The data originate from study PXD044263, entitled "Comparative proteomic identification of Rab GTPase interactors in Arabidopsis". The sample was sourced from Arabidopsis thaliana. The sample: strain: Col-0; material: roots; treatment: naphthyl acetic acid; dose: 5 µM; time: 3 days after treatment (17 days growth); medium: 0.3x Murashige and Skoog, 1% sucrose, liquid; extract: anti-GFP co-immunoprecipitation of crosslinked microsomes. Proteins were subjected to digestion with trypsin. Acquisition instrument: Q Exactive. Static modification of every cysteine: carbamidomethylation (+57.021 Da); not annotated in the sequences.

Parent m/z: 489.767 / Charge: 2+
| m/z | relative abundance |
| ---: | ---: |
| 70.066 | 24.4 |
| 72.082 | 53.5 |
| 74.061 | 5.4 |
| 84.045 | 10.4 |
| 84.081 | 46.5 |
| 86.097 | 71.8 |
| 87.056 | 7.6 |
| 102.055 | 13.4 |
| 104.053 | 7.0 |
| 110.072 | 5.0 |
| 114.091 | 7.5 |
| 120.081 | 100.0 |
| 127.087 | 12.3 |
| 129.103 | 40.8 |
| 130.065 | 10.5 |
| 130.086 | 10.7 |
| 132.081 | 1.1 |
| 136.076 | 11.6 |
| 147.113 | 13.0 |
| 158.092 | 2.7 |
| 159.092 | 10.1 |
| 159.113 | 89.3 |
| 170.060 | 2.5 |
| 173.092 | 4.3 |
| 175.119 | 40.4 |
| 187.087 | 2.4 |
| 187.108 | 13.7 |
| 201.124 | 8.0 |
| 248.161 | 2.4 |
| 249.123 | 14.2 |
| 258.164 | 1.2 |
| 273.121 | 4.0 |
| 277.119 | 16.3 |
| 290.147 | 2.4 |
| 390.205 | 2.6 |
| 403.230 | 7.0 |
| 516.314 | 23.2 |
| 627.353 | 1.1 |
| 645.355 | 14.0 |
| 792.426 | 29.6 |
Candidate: SVFELLDR - toss-up, 45% or SVFEILDR - toss-up, 45% or SVFEIIDR - long shot, 5%
Leucine and isoleucine cannot be told apart here.
Fragment matches for the first candidate: 175.119 = y1 | 290.147 = y2 | 403.230 = y3 | 516.314 = y4 | 645.355 = y5 | 792.426 = y6 | 187.108 = b2 | 158.092 = y1-NH3 | 273.121 = y2-NH3 | 627.353 = y5-H2O | 159.113 = a2 | 249.123 = internal FE-CO | 277.119 = internal FE | 390.205 = internal FEL | 72.082 = immonium V | 84.045 = immonium E-H2O | 86.097 = immonium L/I | 102.055 = immonium E | 120.081 = immonium F